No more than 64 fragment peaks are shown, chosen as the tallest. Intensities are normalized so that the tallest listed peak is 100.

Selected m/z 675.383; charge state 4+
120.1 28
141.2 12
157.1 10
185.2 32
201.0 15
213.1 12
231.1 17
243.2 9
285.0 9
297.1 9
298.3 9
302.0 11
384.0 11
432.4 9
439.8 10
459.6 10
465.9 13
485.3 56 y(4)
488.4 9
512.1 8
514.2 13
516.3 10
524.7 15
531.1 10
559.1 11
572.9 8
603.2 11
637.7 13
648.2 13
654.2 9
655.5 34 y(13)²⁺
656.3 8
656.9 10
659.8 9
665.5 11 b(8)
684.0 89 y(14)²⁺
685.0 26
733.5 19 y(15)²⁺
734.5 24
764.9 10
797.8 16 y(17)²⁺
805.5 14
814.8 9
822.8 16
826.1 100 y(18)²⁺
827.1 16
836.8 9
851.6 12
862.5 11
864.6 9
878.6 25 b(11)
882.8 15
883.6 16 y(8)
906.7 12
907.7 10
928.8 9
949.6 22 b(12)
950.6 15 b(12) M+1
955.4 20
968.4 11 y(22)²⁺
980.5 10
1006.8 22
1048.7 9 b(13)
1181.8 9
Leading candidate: VAGPIGGIVGGAVGGAVGGVNGVLGIDPGRR
Confidence in the match: 90%
Modified residues: none | Calculated mass: 2697.5038 Da | Explained intensity: 40% | Bonds covered: 11 of 30 | Residues whose order the peaks leave open: V1-I8, G15-A16, G19-V23, L24-D27, P28-R31

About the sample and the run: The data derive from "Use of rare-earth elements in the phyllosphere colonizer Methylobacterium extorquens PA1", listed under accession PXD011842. The sample material stems from Methylorubrum extorquens PA1. Recorded for this sample: strain: PA1; material: bacterial cells. Proteolytic enzyme: trypsin. Acquired on Orbitrap Fusion with HCD. Expect fragment mass errors of up to 0.5 m/z.